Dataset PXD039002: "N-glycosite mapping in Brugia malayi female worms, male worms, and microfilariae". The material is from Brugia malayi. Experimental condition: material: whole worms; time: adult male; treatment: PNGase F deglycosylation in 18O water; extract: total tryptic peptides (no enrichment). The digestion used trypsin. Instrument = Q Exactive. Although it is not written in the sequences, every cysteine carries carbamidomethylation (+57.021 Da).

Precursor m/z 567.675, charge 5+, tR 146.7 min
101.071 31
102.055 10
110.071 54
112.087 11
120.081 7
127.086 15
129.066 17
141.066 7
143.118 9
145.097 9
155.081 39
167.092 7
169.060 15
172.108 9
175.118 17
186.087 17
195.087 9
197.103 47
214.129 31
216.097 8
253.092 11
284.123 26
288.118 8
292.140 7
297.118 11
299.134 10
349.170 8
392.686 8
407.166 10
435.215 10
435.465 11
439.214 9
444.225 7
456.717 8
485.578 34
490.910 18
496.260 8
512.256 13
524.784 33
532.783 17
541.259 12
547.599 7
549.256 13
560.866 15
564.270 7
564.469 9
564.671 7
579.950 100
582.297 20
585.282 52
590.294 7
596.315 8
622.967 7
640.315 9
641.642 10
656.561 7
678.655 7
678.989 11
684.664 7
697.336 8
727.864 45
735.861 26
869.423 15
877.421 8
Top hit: GRP[Oxidation]GQQGSQGQPGEPGHDGTPGRPGPPGR, 0.35
Annotated peaks: immonium Q at 101.071; immonium E at 102.055; immonium H at 110.071; immonium R-NH3 at 112.087; internal PG-CO at 127.086; internal PG at 155.081; internal GH-CO at 167.092; y1 at 175.118; internal GQ at 186.087; internal GH at 195.087; b2-NH3 at 197.103; b2 at 214.129; internal SQ at 216.097; internal HD at 253.092; internal PGE at 284.123; internal PGH at 292.140; internal P[Oxidation]GQ at 299.134; b7²⁺ at 349.170; b8²⁺ at 392.686; internal PGHD at 407.166; b9²⁺ at 456.717; y15³⁺ at 485.578; b5 at 512.256; y11²⁺ at 524.784; y17³⁺ at 547.599; b11²⁺ at 549.256; precursor-NH3⁵⁺ at 564.270; precursor-NH3⁵⁺+i at 564.469; precursor-NH3⁵⁺+2i at 564.671; y18³⁺ at 579.950; y12²⁺ at 582.297; b6 at 640.315; y20³⁺ at 641.642; b7 at 697.336; y15²⁺ at 727.864; y18²⁺ at 869.423